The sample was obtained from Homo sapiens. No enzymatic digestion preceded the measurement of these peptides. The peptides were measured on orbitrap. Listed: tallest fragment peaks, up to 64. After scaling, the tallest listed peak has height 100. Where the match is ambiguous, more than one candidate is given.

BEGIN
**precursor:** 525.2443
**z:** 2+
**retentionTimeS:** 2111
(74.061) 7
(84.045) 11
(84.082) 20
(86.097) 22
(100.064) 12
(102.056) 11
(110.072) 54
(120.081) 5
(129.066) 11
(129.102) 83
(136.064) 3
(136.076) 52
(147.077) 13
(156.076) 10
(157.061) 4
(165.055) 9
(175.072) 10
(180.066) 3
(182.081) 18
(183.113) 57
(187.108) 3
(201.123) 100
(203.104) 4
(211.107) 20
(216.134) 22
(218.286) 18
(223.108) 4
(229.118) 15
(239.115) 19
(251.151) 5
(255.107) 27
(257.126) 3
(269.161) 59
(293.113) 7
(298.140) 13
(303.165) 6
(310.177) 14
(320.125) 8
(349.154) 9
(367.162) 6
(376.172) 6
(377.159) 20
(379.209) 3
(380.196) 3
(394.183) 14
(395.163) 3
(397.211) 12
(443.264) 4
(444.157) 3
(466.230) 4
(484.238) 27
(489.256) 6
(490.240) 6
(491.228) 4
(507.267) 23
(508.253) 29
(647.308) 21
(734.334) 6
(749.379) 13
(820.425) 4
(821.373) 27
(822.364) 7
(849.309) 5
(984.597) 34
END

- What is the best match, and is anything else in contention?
  EVSSYSSKY [99%]

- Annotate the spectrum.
  201.123 a2
136.076 imm. Y
821.373 y7
484.238 y4
647.308 y5
84.082 imm. K-NH3
211.107 b2-H2O
182.081 y1
229.118 b2
310.177 y2
298.140 b3-H2O
397.211 y3
102.056 a1
84.045 imm. E-H2O
734.334 y6
303.165 int. SSK
466.230 y4-H2O

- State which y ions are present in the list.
  y1, y2, y3, y4, y5, y6 and y7.

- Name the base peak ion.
  The ion observed at m/z 201.123 is a2. It represents the first 2 residues (EV), charge 1+, minus CO.

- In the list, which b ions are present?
  b2.

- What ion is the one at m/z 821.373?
  The ion y7 gives the peak at m/z 821.373; it corresponds to the last 7 residues (SSYSSKY), charge 1+.